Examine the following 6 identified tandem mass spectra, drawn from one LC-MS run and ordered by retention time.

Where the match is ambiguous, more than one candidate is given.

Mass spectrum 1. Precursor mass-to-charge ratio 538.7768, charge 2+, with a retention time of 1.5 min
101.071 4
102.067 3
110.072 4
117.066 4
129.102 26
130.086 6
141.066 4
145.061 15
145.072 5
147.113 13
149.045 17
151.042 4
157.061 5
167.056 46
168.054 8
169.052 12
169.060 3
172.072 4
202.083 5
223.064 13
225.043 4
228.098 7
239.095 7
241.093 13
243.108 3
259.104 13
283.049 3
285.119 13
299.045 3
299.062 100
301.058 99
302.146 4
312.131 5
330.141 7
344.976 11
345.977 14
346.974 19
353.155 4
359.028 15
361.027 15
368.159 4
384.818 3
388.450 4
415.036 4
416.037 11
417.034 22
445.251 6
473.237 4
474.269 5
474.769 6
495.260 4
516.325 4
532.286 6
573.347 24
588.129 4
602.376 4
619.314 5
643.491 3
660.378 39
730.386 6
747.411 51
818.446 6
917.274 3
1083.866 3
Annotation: 147.11 [y1], 516.33 [y5], 573.35 [y6], 660.38 [y7], 747.41 [y8], 818.45 [y9], 495.26 [y12++], 145.06 [b2], 202.08 [b3], 259.10 [b4], 330.14 [b5], 129.10 [y1-H2O], 130.09 [y1-NH3], 730.39 [y8-NH3], 241.09 [b4-H2O], 312.13 [b5-H2O], 117.07 [a2], 302.15 [a5], 172.07 [int(GGG)], 243.11 [int(GGGA)]
Hits: {"SGGGASSGGGRVK": "99%"}
Calculated monoisotopic mass: 1075.5370 Da
Intensity explained: 32%

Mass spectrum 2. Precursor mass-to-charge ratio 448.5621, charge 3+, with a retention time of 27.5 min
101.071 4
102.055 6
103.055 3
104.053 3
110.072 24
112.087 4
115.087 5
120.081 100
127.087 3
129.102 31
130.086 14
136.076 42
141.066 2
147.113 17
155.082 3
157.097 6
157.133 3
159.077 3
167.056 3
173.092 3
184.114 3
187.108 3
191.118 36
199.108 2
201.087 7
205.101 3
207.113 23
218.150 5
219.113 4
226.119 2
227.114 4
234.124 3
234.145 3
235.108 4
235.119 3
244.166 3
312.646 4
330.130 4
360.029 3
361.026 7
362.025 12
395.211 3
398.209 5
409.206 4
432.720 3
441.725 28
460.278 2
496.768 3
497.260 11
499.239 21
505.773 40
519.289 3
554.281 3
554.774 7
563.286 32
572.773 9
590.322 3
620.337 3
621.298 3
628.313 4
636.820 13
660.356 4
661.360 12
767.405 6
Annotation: 147.11 [y1], 234.15 [y2], 519.29 [y4], 620.34 [y5], 767.41 [y6], 505.77 [y8++], 563.29 [y9++], 636.82 [y10++], 219.11 [b2], 129.10 [y1-H2O], 130.09 [y1-NH3], 496.77 [y8-H2O++], 497.26 [y8-NH3++], 554.28 [y9-H2O++], 554.77 [y9-NH3++], 628.31 [y10-NH3++], 191.12 [a2], 102.06 [immonium E], 112.09 [immonium R-NH3], 120.08 [immonium F]
Hits: {"AFDSRFTERSK": "99%"}
Calculated monoisotopic mass: 1342.6630 Da
Intensity explained: 53%

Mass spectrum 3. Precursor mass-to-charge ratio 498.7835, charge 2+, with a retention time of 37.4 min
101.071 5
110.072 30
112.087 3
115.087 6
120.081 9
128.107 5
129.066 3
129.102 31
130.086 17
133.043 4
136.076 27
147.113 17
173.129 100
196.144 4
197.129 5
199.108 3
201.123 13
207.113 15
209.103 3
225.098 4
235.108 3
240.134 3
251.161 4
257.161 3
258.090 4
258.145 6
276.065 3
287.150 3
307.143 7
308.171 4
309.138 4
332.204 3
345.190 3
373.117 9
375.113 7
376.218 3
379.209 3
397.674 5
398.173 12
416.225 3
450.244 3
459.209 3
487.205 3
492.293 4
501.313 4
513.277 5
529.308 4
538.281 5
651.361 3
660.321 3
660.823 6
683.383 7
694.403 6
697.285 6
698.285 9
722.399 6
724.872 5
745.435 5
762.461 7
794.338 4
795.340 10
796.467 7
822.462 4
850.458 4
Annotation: 147.11 [y1], 762.46 [y6], 235.11 [b2], 538.28 [b4], 651.36 [b5], 722.40 [b6], 850.46 [b7], 129.10 [y1-H2O], 130.09 [y1-NH3], 257.16 [y2-H2O], 258.15 [y2-NH3], 745.44 [y6-NH3], 207.11 [a2], 694.40 [a6], 822.46 [a7], 101.07 [immonium Q], 112.09 [immonium R-NH3], 120.08 [immonium F], 136.08 [immonium Y]
Hits: {"AYFRLAQK": "99%"}
Calculated monoisotopic mass: 995.5553 Da
Intensity explained: 34%

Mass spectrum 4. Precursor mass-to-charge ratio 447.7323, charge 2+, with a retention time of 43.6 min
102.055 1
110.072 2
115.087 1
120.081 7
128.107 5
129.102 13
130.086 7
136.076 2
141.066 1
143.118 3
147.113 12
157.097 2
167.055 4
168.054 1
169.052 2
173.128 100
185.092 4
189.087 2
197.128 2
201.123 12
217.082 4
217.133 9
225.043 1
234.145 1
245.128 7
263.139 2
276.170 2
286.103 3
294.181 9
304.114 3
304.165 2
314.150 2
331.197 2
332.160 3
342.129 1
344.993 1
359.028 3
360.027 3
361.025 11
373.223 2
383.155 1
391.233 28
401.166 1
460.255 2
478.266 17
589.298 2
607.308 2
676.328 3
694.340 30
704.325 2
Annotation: 147.11 [y1], 294.18 [y2], 391.23 [y3], 478.27 [y4], 607.31 [y5], 694.34 [y6], 201.12 [b2], 129.10 [y1-H2O], 130.09 [y1-NH3], 276.17 [y2-H2O], 373.22 [y3-H2O], 460.26 [y4-H2O], 589.30 [y5-H2O], 676.33 [y6-H2O], 173.13 [a2], 157.10 [int(SP-CO)], 185.09 [int(SP)], 189.09 [int(SE-CO)], 217.08 [int(SE)], 217.13 [int(PF-CO)], 245.13 [int(PF)], 286.10 [int(SES-H2O)], 304.11 [int(SES)], 314.15 [int(SPF-H2O)], 332.16 [int(SPF)], 401.17 [int(SESP)], 102.06 [immonium E], 120.08 [immonium F]
Hits: {"SLSESPFK": "99%"}
Calculated monoisotopic mass: 893.4494 Da
Intensity explained: 84%

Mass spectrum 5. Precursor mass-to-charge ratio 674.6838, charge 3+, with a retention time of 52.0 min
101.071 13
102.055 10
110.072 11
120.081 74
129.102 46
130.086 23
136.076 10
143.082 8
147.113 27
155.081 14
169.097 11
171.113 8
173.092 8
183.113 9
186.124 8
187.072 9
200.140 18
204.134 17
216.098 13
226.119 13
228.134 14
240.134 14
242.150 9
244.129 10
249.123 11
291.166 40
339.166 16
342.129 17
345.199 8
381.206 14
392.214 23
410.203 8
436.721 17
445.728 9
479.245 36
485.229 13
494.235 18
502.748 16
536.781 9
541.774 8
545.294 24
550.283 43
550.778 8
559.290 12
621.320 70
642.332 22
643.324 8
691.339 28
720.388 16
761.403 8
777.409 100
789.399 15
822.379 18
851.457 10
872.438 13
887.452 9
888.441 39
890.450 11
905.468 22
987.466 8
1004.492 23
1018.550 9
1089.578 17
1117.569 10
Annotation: 147.11 [y1], 204.13 [y2], 291.17 [y3], 392.21 [y4], 479.25 [y5], 550.28 [y6], 621.32 [y7], 720.39 [y8], 777.41 [y9], 905.47 [y10], 1018.55 [y11], 642.33 [b6], 789.40 [b7], 890.45 [b8], 445.73 [b8++], 1004.49 [b9], 502.75 [b9++], 1117.57 [b10], 559.29 [b10++], 129.10 [y1-H2O], 130.09 [y1-NH3], 186.12 [y2-H2O], 887.45 [y10-H2O], 888.44 [y10-NH3], 872.44 [b8-H2O], 436.72 [b8-H2O++], 987.47 [b9-NH3], 494.24 [b9-NH3++], 550.78 [b10-NH3++], 761.40 [a7], 1089.58 [a10], 143.08 [int(AA)], 171.11 [int(VA)], 187.07 [int(GE)], 200.14 [int(NL-CO)], 216.10 [int(TN)], 228.13 [int(NL)], 242.15 [int(LQ)], 249.12 [int(FT)], 101.07 [immonium Q], 102.06 [immonium E], 120.08 [immonium F]
Hits: {"GRNKGEFTNLQGVAASTSGK": "99%"}
Calculated monoisotopic mass: 2021.0290 Da
Intensity explained: 77%

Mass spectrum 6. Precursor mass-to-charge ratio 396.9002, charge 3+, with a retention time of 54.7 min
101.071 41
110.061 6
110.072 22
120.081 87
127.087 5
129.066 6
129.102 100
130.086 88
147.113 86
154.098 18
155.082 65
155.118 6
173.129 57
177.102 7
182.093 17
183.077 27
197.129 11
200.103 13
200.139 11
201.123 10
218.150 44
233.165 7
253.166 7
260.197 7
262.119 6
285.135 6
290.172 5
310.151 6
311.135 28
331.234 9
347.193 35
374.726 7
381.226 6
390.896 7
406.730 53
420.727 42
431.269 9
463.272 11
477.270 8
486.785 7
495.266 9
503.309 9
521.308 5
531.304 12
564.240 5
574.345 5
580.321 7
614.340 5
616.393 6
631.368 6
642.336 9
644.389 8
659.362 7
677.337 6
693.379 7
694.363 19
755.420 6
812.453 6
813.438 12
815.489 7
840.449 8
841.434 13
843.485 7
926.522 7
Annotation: 147.11 [y1], 218.15 [y2], 331.23 [y3], 374.73 [y6++], 431.27 [y7++], 200.10 [b2], 129.10 [y1-H2O], 130.09 [y1-NH3], 200.14 [y2-H2O], 201.12 [y2-NH3], 486.79 [y8-NH3++], 182.09 [b2-H2O], 183.08 [b2-NH3], 310.15 [b3-H2O], 311.14 [b3-NH3], 580.32 [b5-NH3], 290.17 [b5-H2O++], 693.38 [b6-H2O], 694.36 [b6-NH3], 347.19 [b6-H2O++], 840.45 [b7-H2O], 841.43 [b7-NH3], 420.73 [b7-H2O++], 477.27 [b8-H2O++], 101.07 [a1], 390.90 [p-H2O+++], 262.12 [int(NF)], 531.30 [int(LRNF)], 120.08 [immonium F]
Hits: {"QAQLRNFLAK": "99%"}
Calculated monoisotopic mass: 1187.6775 Da
Intensity explained: 64%

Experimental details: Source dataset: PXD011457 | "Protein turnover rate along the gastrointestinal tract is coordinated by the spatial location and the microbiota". Taxonomy: Mus musculus. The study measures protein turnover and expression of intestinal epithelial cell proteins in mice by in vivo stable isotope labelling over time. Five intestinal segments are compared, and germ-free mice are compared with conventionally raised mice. Conditions of this sample: fraction: SAX fraction pH 11. Enzymatic digestion was performed using trypsin. MS2 fragmentation method: HCD.